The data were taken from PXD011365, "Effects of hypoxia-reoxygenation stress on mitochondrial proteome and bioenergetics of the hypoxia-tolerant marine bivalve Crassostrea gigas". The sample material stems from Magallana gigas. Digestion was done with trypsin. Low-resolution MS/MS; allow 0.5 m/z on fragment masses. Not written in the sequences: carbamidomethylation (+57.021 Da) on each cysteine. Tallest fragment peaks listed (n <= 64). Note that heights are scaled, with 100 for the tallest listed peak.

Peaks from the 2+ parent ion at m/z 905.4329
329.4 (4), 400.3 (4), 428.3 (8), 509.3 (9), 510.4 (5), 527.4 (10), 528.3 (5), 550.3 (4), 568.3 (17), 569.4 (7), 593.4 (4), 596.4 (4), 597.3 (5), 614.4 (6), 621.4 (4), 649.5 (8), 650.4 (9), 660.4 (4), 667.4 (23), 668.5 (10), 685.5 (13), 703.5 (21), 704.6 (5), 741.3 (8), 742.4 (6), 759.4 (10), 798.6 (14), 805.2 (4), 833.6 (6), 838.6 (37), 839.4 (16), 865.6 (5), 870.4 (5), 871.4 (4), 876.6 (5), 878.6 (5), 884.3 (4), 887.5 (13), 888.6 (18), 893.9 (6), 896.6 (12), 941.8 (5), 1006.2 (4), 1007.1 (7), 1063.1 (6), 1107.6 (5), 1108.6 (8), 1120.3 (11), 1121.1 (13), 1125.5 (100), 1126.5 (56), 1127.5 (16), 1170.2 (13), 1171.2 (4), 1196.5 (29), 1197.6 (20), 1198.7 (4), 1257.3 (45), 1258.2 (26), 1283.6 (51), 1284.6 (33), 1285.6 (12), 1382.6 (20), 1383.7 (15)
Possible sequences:
* TINVVSAPYEDSWGSGK | secure, 99%
Chemical formula: C80H120N20O28
Calculated mass: 1808.8581 Da
Share of listed intensity explained: 52%
Bond coverage: 7 of 16
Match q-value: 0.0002
Order not shown by the fragments: T1-I2, P8-D11, S12-K17
Annotated peaks:
ion	m/z
a4	400.3
b4	428.3
b5-18	509.3
b5	527.4
b5 M+1	528.3
b6-18	596.4
b6-17	597.3
b6	614.4
y6	621.4
b7-18	667.4
b7	685.5
y14^2+	741.3
y15^2+	798.6
p-18^2+	896.6
y10-18	1107.6
y10	1125.5
y10 M+1	1126.5
y11	1196.5
y11 M+1	1197.6
y12	1283.6
y12 M+1	1284.6
y13	1382.6
y13 M+1	1383.7